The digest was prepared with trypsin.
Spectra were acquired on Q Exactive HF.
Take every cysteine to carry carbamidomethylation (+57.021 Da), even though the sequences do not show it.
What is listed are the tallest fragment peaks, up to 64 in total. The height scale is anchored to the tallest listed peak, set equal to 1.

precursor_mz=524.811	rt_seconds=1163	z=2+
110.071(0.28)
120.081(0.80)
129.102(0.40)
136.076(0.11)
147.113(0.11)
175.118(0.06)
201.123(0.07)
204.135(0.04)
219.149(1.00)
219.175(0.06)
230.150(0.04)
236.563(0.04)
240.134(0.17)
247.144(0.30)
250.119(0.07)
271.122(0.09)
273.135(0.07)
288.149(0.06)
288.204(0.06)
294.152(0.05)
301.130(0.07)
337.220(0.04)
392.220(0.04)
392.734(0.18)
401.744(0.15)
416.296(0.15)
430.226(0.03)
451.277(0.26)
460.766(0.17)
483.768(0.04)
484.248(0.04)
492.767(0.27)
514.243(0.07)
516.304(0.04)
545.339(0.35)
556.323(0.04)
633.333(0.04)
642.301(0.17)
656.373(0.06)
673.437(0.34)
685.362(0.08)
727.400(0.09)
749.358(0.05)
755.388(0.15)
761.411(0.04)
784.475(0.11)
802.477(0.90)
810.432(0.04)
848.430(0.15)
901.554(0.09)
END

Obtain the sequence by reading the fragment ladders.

A precursor at m/z 524.811 with charge 2+ means a neutral mass of 1047.607 Da.

y ions in order from the C-terminus, measured from water plus a proton (19.018):
y1 147.113: +128.095 = K
y3 416.296: +269.183 = a gap that may be L/I + R (this step gives no order)
y4 545.339: +129.043 = E
y5 673.437: +128.098 = K
y6 802.477: +129.040 = E
y7 901.554: +99.077 = V
Beyond the last y ion, up to the whole peptide (MH+): 147.06 = F

b series, N-terminal residue first, counted from a proton (1.007):
b2 247.144: +246.137 = a gap that may be F + V (this step gives no order)
b? 633.333: +386.189 = an unresolved gap
(MH+ - H2O) less the final b ion: 397.27 = an unresolved gap

The steps fix FVEKE[269.183 Da]K, where a mass stands for residues that they leave open.

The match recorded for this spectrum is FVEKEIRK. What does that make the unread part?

269.183: IR, 269.185 by calculation
The whole peptide comes to 1047.608 Da, against 1047.607 measured.

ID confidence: 99%
Matched peaks: 120.081 is imm. F, 129.102 is y1-18, 147.113 is y1, 219.149 is a2, 247.144 is b2, 337.220 is y5^2+, 392.734 is y6-18^2+, 401.744 is y6^2+, 416.296 is y3, 451.277 is y7^2+, 516.304 is precursor-17^2+, 545.339 is y4, 633.333 is b5, 673.437 is y5, 784.475 is y6-18, 802.477 is y6, 901.554 is y7